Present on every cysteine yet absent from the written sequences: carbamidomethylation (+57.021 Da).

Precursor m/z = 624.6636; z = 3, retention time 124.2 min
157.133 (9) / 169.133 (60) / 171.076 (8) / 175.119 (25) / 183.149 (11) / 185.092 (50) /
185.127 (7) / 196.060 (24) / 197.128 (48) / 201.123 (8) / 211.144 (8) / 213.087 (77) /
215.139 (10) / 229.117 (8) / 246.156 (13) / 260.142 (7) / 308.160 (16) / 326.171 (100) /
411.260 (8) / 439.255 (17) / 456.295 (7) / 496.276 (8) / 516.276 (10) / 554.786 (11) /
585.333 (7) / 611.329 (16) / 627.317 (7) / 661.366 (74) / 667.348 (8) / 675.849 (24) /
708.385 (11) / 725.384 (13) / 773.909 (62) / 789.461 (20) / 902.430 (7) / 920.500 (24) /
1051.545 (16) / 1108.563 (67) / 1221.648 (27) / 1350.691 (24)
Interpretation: DPLPVEIGMMKPFLER [firm, 99%]
Chemical formula: C85H138N20O23S2 | Calculated mass: 1870.9685 Da | Precursor mass error: +0.2 ppm | Explained intensity: 88% | Cleavages seen: 11 of 15 | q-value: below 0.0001 | Source protein: Type-4 uracil-DNA glycosylase (udgA, Q5LX74) | Taxon: Ruegeria pomeroyi | Neutral mass: 1870.969 Da
Fragment matches: internal PV-CO = 169.133, y1 = 175.119, internal PL-CO = 183.149, a2 = 185.092, internal PV = 197.128, internal VE-CO = 201.123, internal PL = 211.144, b2 = 213.087, internal VE = 229.117, internal MK = 260.142, b3-H2O = 308.160, b3 = 326.171, internal LPVE = 439.255, internal PVEIG = 496.276, y13^3+ = 516.276, y9^2+ = 554.786, y10^2+ = 611.329, internal PVEIGM = 627.317, y5 = 661.366, y11^2+ = 675.849, y12^2+ = 725.384, y13^2+ = 773.909, y6 = 789.461, y7 = 920.500, y8 = 1051.545, y9 = 1108.563, y10 = 1221.648, y11 = 1350.691

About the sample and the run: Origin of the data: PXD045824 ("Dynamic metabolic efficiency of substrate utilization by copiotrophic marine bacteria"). The study covers Alteromonas macleodii and Ruegeria pomeroyi DSS-3. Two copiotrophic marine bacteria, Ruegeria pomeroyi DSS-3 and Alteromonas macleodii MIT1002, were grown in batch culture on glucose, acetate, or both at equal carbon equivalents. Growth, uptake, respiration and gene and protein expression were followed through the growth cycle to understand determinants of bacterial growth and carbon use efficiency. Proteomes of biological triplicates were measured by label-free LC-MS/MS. Digestion was done with trypsin. The peptides were measured on Orbitrap Fusion.